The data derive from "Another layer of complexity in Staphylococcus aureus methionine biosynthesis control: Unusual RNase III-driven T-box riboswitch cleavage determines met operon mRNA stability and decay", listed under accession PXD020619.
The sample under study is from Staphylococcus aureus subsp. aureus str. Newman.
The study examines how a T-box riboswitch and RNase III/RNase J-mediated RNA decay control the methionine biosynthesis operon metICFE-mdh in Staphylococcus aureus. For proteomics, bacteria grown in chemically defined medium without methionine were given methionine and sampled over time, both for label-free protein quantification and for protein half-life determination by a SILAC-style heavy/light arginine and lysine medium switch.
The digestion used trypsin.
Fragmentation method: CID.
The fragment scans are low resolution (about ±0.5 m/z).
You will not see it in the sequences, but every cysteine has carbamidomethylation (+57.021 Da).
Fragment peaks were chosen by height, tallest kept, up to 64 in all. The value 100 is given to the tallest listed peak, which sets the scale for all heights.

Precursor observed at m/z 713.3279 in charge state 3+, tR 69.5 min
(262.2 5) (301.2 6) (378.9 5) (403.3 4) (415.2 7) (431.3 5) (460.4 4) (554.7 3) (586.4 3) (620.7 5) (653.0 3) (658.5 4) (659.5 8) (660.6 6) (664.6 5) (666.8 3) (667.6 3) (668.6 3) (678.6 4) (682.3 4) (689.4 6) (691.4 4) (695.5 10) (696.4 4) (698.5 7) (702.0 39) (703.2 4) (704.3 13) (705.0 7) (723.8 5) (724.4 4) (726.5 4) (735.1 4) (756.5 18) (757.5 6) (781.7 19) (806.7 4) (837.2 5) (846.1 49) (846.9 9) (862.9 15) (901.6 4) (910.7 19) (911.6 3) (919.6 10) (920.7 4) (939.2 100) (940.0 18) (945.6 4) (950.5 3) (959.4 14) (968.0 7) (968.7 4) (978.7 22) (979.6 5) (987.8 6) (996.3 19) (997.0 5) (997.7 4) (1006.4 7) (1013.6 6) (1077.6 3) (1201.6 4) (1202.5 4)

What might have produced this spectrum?
1. FNGEEDNSYYYPVIKDGK 99%

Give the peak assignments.
262.2 is b2+, 431.3 is b4-NH3+, 659.5 is y6+, 756.5 is y7+, 757.5 is y7+ M+1, 781.7 is y13++, 846.1 is y14++, 910.7 is y15++ or b15++, 919.6 is y8+, 920.7 is y8+ M+1, 939.2 is y16++, 968.0 is b16++, 996.3 is y17++

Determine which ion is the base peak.
The m/z 939.2 peak is y16++, meaning the last 16 residues (GEEDNSYYYPVIKDGK), charge 2+.

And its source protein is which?
Staphopain B (sspB, P0C1S6), residues 93 to 110 (not unique: other genes encoding it, 1).

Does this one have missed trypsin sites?
missed=1; after K15.

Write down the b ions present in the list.
b2 and b16.